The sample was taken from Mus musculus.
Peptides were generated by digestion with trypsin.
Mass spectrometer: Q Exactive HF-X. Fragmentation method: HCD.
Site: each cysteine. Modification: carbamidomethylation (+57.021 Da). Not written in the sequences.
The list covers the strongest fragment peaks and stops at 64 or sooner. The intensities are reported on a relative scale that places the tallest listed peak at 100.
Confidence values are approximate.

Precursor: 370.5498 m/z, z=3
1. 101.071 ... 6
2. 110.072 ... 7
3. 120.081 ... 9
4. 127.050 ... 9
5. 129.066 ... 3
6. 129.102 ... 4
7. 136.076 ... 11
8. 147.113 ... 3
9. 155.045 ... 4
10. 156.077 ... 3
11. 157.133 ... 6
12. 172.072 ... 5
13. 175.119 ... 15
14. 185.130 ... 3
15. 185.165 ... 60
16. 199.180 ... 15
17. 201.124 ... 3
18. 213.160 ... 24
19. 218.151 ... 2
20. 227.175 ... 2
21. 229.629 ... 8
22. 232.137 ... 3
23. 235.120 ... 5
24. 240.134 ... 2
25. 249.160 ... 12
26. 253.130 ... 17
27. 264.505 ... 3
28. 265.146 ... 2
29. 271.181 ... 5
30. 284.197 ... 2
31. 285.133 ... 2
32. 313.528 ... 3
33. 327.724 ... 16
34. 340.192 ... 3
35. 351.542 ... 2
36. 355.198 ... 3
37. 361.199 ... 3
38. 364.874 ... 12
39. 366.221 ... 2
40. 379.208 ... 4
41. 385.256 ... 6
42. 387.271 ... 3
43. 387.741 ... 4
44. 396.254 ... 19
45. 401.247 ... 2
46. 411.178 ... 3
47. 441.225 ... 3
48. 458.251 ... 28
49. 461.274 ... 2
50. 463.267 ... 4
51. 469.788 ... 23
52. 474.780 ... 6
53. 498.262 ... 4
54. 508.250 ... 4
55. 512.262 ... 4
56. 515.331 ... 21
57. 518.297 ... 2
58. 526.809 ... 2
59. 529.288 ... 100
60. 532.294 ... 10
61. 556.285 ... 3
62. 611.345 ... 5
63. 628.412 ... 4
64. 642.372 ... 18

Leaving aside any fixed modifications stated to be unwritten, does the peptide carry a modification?
No modifications to list.

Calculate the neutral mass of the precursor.
Subtract 1.00728 from the m/z and multiply the result by 3: 1108.628 Da.

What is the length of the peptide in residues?
9 residues.

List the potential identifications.
- GNFHLRPLR (prob. 99%)

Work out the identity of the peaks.
175.12 → y1
385.26 → y3
271.18 → y4^2+
327.72 → y5^2+
396.25 → y6^2+
264.51 → y6^3+
469.79 → y7^2+
313.53 → y7^3+
526.81 → y8^2+
351.54 → y8^3+
172.07 → b2
387.74 → y6-NH3^2+
461.27 → y7-NH3^2+
518.30 → y8-NH3^2+
155.05 → b2-NH3
364.87 → precursor-NH3^3+
512.26 → internal NFHL
110.07 → imm H
120.08 → imm F